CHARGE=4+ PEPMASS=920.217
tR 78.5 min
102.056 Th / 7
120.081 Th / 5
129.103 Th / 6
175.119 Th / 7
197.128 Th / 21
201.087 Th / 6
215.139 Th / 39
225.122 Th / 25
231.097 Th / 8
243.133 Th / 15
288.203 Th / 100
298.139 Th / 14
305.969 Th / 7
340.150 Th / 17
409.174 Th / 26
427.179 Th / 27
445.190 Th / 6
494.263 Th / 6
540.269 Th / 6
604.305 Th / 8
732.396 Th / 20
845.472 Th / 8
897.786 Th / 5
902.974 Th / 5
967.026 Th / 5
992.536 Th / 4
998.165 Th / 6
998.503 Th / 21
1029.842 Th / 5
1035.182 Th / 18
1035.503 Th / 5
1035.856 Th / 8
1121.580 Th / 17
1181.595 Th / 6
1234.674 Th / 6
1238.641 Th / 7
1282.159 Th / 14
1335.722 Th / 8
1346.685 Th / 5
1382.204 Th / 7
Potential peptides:
1) ELDSLQTEAESLDNTVKELAEQLEFIKNSDIR: 90%
Chemical formula: C157H257N41O60 | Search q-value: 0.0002 | Taxon: Homo sapiens | Residues the ladder does not order: E1-L2, D3-S4, L5-Q6, T7-A9, E10-L12, D13-V16, E18-Q22, N28-D30
Assignments: {"102.056": "a1", "120.081": "imm. F", "175.119": "y1", "201.087": "internal EA", "215.139": "a2", "225.122": "b2-18", "231.097": "internal TE", "243.133": "b2", "288.203": "y2", "340.150": "b3-18", "427.179": "b4-18", "445.190": "b4", "540.269": "b5-18", "604.305": "y5", "732.396": "y6", "845.472": "y7", "897.786": "y23^3", "902.974": "y15^2", "967.026": "y16^2", "992.536": "y8", "998.165": "y26^3", "1121.580": "y9", "1181.595": "y20^2", "1234.674": "y10"}

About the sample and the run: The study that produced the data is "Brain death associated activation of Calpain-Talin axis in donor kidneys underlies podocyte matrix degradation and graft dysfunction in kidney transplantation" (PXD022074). Sample organism: Homo sapiens. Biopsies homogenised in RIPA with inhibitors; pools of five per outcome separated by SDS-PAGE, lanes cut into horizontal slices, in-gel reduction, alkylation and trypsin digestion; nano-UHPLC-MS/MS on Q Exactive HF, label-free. For digestion, trypsin was used. The spectra were recorded on Q Exactive HF.